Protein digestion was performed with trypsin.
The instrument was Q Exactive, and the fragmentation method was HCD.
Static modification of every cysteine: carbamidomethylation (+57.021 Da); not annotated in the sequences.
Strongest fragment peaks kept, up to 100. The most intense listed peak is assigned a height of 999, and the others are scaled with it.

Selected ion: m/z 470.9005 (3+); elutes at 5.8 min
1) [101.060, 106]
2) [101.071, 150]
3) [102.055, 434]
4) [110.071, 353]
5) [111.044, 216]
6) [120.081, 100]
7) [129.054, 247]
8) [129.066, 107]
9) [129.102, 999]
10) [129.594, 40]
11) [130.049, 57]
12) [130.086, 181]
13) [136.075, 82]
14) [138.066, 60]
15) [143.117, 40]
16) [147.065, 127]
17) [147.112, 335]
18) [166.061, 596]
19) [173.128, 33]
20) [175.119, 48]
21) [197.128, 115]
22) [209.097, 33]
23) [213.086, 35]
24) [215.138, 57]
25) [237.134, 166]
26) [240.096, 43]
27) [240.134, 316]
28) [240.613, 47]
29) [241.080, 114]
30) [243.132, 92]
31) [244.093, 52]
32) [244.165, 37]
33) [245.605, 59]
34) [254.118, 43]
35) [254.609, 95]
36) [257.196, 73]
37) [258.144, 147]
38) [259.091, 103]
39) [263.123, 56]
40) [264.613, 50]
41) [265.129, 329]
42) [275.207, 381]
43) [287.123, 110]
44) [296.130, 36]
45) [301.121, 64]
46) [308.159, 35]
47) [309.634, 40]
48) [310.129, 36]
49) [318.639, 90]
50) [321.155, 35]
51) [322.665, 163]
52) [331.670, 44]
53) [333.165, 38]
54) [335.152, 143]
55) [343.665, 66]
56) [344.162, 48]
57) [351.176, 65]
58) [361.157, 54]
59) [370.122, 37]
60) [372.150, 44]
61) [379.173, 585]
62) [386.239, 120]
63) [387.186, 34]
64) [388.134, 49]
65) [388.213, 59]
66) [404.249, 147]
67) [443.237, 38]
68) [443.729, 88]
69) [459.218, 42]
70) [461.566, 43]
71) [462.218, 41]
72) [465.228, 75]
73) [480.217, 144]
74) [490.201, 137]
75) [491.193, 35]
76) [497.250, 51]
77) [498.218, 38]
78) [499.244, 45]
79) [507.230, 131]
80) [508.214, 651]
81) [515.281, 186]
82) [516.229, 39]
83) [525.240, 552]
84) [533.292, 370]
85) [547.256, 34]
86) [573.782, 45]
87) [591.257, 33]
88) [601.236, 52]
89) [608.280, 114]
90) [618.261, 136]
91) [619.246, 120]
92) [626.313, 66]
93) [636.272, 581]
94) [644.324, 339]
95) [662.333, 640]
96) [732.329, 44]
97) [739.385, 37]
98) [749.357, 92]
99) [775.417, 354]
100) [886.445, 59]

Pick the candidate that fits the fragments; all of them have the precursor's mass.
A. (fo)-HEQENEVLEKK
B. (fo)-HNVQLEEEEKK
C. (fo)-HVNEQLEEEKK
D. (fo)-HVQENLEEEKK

The answer is C.

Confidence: 90%
Peaks accounted for:
101.071	immonium Q
102.055	immonium E
110.071	immonium H
129.102	y1-H2O
129.594	y2-NH3++
130.086	y1-NH3
138.066	a1
147.112	y1
166.061	b1
215.138	internal-LE-CO
237.134	a2
241.080	internal-EE-H2O
243.132	internal-LE
244.093	internal-NE
245.605	b4-H2O++
254.609	b4++
257.196	y2-H2O
258.144	y4-H2O++
259.091	internal-EE
265.129	b2
275.207	y2
309.634	b5-H2O++
310.129	b5-NH3++
318.639	b5++
322.665	y5-H2O++
331.670	y5++
351.176	a3
361.157	b3-H2O
370.122	internal-EEE-H2O
372.150	internal-NEQ
379.173	b3
386.239	y3-H2O
387.186	internal-EEK
388.134	internal-EEE
388.213	y6++
404.249	y3
443.237	y7-H2O++
443.729	y7-NH3++
465.228	p-NH3+++
480.217	a4
490.201	b4-H2O
508.214	b4
515.281	y4-H2O
516.229	internal-EEEK
533.292	y4
573.782	y9++
608.280	a5
618.261	b5-H2O
619.246	b5-NH3
636.272	b5
644.324	y5-H2O
662.333	y5
732.329	b6-NH3
749.357	b6
775.417	y6
886.445	y7-NH3